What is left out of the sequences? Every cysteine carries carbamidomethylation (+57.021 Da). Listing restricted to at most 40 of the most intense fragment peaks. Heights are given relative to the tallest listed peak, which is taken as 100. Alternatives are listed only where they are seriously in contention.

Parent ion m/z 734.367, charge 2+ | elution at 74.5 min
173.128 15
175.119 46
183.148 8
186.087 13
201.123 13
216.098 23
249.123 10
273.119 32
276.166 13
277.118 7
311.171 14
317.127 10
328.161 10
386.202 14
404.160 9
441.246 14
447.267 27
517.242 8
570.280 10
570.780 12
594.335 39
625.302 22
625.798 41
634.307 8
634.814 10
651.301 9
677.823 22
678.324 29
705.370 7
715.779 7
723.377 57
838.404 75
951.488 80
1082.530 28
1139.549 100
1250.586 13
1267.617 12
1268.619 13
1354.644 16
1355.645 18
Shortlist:
1) ISQGMLDEFGSKR [firm, 99%]
Formula: C62H102N18O21S; Intensity explained: 93%; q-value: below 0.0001; Neutral mass: 1466.719 Da; Residues the ladder does not order: G10-K12
Peaks accounted for: 175.119 [y1], 447.267 [y4], 594.335 [y5], 723.377 [y6], 838.404 [y7], 951.488 [y8], 1082.530 [y9], 1139.549 [y10], 570.280 [y10^2], 1267.617 [y11], 634.307 [y11^2], 1354.644 [y12], 677.823 [y12^2], 201.123 [b2], 386.202 [b4], 517.242 [b5], 705.370 [y6-H2O], 1250.586 [y11-NH3], 625.302 [y11-H2O^2], 625.798 [y11-NH3^2], 311.171 [b3-H2O], 173.128 [a2], 186.087 [internal QG], 216.098 [internal SQ], 249.123 [internal EF-CO], 273.119 [internal SQG], 277.118 [internal EF], 317.127 [internal QGM], 404.160 [internal SQGM], 570.780 [y10^2 M+1], 634.814 [y11^2 M+1], 678.324 [y12^2 M+1], 1268.619 [y11 M+1], 1355.645 [y12 M+1]

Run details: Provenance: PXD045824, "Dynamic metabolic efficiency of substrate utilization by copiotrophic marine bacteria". Species listed for the study: Alteromonas macleodii and Ruegeria pomeroyi DSS-3. Recorded for this sample: strain: DSS-3; material: cells; medium: acetate. Protein cleavage by trypsin. The spectra were recorded on Orbitrap Fusion.